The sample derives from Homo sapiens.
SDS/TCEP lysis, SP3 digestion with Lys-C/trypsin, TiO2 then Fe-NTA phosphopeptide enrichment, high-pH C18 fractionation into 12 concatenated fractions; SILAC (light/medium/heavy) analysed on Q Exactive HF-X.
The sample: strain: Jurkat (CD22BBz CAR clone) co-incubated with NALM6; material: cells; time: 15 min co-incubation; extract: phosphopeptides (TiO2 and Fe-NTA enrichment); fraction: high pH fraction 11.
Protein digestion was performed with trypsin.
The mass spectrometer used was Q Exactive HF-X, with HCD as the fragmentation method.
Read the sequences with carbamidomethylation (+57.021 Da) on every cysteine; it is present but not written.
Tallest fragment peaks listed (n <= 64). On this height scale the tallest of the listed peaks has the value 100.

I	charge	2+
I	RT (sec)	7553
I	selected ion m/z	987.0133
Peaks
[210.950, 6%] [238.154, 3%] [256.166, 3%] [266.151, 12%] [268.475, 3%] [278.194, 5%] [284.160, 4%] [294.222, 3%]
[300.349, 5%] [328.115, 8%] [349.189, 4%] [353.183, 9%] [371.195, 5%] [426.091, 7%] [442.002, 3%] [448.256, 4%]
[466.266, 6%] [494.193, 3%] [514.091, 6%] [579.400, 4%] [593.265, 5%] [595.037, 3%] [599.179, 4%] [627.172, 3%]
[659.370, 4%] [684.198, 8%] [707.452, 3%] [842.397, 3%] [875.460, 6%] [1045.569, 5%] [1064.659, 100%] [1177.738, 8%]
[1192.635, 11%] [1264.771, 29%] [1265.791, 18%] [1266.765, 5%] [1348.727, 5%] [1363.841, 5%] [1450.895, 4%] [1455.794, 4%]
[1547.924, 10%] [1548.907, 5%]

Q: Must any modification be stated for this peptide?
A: Yes, the peptide has phosphorylation on S1 and a heavy SILAC label on R17.

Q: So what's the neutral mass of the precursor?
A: By the relation M = (m/z − 1.00728) × 2, M is 1972.012 Da.

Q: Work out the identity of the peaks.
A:
m/z 294.22: y2
m/z 707.45: y6
m/z 1064.66: y9
m/z 1177.74: y10
m/z 1264.77: y11
m/z 1363.84: y12
m/z 1547.92: y14
m/z 426.09: b3
m/z 328.12: b3-H3PO4
m/z 266.15: int. PSV-H2O
m/z 284.16: int. PSV
m/z 371.20: int. PSVS

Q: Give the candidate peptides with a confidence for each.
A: S(+79.97)EEPSVSIPFLQTALLR(+6.02)
P(correct): 99%
Runners-up: -

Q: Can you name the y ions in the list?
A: y2, y6, y9, y10, y11, y12 and y14.

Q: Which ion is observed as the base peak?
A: m/z 1064.659 is labelled y9, which refers to the last 9 residues (PFLQTALLR), charge 1+.